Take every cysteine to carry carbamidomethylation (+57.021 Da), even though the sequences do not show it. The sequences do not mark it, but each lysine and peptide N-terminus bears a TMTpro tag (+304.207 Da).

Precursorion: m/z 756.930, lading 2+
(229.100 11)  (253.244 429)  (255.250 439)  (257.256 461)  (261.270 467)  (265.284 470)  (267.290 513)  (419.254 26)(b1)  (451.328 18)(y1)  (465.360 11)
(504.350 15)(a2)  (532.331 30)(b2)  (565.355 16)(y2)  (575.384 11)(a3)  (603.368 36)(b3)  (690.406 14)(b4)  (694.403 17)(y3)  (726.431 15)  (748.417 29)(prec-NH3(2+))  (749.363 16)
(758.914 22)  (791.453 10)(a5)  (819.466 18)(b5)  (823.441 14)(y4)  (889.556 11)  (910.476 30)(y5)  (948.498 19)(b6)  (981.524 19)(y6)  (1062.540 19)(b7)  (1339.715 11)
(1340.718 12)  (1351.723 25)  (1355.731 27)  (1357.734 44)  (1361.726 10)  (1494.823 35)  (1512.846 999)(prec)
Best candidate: NLASEENK (0.90)
Modifications: only the fixed ones | Monoisotopic mass: 1511.8441 Da | Source protein: Structural maintenance of chromosomes protein (Smc2, A0A9J7JAN7) | Protein positions: 323-330 | Measured neutral mass: 1511.845 Da | Order not shown by the fragments: none

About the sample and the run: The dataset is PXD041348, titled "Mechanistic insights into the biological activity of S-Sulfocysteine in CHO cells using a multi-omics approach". Biological source: Cricetulus griseus. The proteins underwent trypsin digestion. Data acquired on timsTOF Pro.